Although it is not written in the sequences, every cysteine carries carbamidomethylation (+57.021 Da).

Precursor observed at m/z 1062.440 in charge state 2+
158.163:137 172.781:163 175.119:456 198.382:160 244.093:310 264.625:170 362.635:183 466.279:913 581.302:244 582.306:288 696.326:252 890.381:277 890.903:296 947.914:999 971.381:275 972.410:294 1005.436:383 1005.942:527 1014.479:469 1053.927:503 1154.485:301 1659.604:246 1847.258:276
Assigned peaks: y_1 +R (175.119) | y_3 +KY (466.279) | y_4 +D (581.302) | y_5 +D (696.326) | y_7 +CD (971.381) | prec-NH3++ (1053.927)
Assignment: DDDRTAGIHGDCDDDKYR
Posterior probability: 90%
Molecular formula: C83H126N28O36S; Share of listed intensity explained: 33%; Backbone bonds with an ion: 5 of 17; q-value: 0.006; Stretches of unproven order: D1-D11, C12-D13, K16-Y17

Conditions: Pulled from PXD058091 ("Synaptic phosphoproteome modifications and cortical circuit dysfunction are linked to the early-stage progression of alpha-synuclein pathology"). This sample is of Mus musculus origin. The sample: strain: C57; material: sensorimotor cortex homogenate; treatment: alpha-synuclein preformed fibrils; time: 3 months post-injection; extract: phosphopeptide enrichment (PolyMAC). The peptides come from proteins digested with trypsin. How were the spectra acquired? On Orbitrap Fusion Lumos, using HCD.